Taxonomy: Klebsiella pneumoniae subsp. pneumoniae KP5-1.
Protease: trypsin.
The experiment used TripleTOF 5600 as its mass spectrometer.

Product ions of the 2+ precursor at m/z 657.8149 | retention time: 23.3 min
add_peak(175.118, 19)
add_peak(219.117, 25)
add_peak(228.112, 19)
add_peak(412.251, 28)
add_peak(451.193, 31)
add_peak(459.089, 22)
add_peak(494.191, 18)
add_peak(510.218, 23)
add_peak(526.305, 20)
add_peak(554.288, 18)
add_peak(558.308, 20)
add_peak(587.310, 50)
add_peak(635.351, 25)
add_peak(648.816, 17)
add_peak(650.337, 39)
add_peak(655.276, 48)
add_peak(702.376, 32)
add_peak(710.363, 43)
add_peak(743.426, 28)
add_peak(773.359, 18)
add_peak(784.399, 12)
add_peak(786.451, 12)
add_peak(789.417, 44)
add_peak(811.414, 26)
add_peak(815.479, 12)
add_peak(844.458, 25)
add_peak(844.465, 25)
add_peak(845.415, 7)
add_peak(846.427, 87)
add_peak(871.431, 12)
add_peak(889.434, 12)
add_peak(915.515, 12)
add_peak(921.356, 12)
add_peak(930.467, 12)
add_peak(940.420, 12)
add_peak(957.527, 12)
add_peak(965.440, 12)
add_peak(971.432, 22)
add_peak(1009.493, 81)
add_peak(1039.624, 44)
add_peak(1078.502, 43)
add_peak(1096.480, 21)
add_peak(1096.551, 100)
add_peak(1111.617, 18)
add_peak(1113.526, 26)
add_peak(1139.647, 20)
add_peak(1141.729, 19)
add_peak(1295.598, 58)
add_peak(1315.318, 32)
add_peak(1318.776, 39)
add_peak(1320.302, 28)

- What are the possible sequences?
  FASYGTTPLSDR
Estimated confidence: 0.99

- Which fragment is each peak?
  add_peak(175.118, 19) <y1>
add_peak(219.117, 25) <b2>
add_peak(228.112, 19) <?>
add_peak(412.251, 28) <?>
add_peak(451.193, 31) <b4-H2O>
add_peak(459.089, 22) <?>
add_peak(494.191, 18) <?>
add_peak(510.218, 23) <?>
add_peak(526.305, 20) <?>
add_peak(554.288, 18) <?>
add_peak(558.308, 20) <?>
add_peak(587.310, 50) <y5>
add_peak(635.351, 25) <?>
add_peak(648.816, 17) <prec-H2O++>
add_peak(650.337, 39) <?>
add_peak(655.276, 48) <?>
add_peak(702.376, 32) <?>
add_peak(710.363, 43) <?>
add_peak(743.426, 28) <?>
add_peak(773.359, 18) <?>
add_peak(784.399, 12) <?>
add_peak(786.451, 12) <?>
add_peak(789.417, 44) <y7>
add_peak(811.414, 26) <?>
add_peak(815.479, 12) <?>
add_peak(844.458, 25) <?>
add_peak(844.465, 25) <?>
add_peak(845.415, 7) <?>
add_peak(846.427, 87) <y8>
add_peak(871.431, 12) <?>
add_peak(889.434, 12) <?>
add_peak(915.515, 12) <?>
add_peak(921.356, 12) <?>
add_peak(930.467, 12) <?>
add_peak(940.420, 12) <?>
add_peak(957.527, 12) <?>
add_peak(965.440, 12) <?>
add_peak(971.432, 22) <?>
add_peak(1009.493, 81) <y9>
add_peak(1039.624, 44) <?>
add_peak(1078.502, 43) <y10-H2O>
add_peak(1096.480, 21) <?>
add_peak(1096.551, 100) <y10>
add_peak(1111.617, 18) <?>
add_peak(1113.526, 26) <?>
add_peak(1139.647, 20) <?>
add_peak(1141.729, 19) <?>
add_peak(1295.598, 58) <?>
add_peak(1315.318, 32) <?>
add_peak(1318.776, 39) <?>
add_peak(1320.302, 28) <?>

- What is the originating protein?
  Sucrose porin (scrY, P27218), residues 361 to 372; number of other genes with the same peptide: 6.

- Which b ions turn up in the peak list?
  b2.

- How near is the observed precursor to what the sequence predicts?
  We calculate m/z 657.8199, so the error is -7.6 ppm.